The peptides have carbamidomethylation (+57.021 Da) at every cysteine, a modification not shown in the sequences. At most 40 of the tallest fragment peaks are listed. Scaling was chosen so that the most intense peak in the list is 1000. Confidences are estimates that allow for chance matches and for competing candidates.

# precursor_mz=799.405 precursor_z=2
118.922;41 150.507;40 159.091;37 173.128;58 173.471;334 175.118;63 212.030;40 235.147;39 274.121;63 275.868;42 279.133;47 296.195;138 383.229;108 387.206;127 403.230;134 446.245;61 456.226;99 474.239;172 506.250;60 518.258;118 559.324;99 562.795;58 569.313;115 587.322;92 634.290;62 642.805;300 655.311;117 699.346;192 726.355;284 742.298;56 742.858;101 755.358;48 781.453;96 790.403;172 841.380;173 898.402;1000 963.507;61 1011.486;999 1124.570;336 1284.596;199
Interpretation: LSICILGDAHDLDR
Confidence: confident, 99%
Competing matches: none
Theoretical neutral mass: 1596.7930 Da; Intensity explained: 84%; Neutral mass: 1596.795 Da; Peptide ends: one end was not made by the enzyme; Order not fixed by the main ion series: L12-D13
Annotation: {"898.40": "y8", "1011.49": "y9", "1124.57": "y10", "642.81": "y11^2", "726.36": "y6", "1284.60": "y11", "699.35": "y12^2", "841.38": "y7", "474.24": "b4", "790.40": "parent-H2O^2", "296.20": "b3-H2O", "403.23": "y3", "387.21": "ICI internal", "518.26": "y4", "655.31": "y5", "569.31": "b5-H2O", "742.86": "y13^2", "456.23": "b4-H2O", "559.32": "a5", "587.32": "b5", "175.12": "y1", "274.12": "IC internal", "634.29": "y11-NH3^2", "446.25": "a4", "506.25": "y9^2", "173.13": "a2"}

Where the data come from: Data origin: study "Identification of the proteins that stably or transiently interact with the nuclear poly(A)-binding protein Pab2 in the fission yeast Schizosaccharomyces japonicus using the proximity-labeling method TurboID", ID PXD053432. The sample material stems from Schizosaccharomyces japonicus. The sample: material: vegetative cells; genotype: parental strain (untagged); treatment: no bait (parental control); extract: streptavidin enrichment of biotinylated proteins. Digestion protease: trypsin. MS/MS on Orbitrap Fusion, fragmentation by HCD.